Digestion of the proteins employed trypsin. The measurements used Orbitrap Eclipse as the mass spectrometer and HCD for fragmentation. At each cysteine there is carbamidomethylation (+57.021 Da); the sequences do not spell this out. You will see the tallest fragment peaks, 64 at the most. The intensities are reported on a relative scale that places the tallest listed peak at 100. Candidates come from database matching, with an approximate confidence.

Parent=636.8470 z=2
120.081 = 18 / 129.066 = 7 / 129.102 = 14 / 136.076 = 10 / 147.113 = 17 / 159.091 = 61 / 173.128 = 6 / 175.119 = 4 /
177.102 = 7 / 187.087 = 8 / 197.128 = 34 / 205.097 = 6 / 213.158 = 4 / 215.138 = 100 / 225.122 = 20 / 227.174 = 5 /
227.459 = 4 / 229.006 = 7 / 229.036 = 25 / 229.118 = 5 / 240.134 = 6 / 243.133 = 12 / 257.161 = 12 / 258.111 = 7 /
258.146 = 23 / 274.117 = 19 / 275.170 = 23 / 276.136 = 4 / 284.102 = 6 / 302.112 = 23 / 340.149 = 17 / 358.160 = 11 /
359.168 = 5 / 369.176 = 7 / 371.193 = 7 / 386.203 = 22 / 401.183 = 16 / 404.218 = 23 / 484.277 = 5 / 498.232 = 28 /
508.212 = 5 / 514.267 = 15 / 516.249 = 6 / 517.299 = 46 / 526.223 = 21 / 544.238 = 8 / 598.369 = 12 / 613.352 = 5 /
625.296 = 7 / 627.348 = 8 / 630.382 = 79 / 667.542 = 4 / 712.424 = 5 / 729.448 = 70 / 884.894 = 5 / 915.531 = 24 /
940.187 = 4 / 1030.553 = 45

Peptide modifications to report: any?
No, none.

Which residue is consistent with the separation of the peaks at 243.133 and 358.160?
A residue mass of 115.027, that of aspartate (D), matches the observed gap of 115.027.

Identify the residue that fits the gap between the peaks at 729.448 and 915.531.
The match is tryptophan (W): gap 186.083, residue mass 186.079.

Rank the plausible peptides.
EIDWVLLEQK [very high, 99%]

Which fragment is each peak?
[(129.102, "y1-H2O"), (147.113, "y1"), (159.091, "W immonium"), (213.158, "int VL"), (215.138, "a2"), (225.122, "b2-H2O"), (227.174, "int LL"), (229.118, "int ID"), (243.133, "b2"), (257.161, "y2-H2O"), (258.146, "y2-NH3"), (274.117, "int DW-CO"), (275.170, "y2"), (302.112, "int DW"), (340.149, "b3-H2O"), (358.160, "b3"), (371.193, "int LEQ"), (386.203, "y3-H2O"), (401.183, "int DWV"), (404.218, "y3"), (484.277, "int LLEQ"), (514.267, "int IDWV"), (517.299, "y4"), (526.223, "b4-H2O"), (544.238, "b4"), (613.352, "y5-NH3"), (625.296, "b5-H2O"), (630.382, "y5"), (712.424, "y6-NH3"), (729.448, "y6"), (915.531, "y7"), (1030.553, "y8")]

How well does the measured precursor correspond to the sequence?
The computed m/z is 636.8454; the error is therefore +2.6 ppm.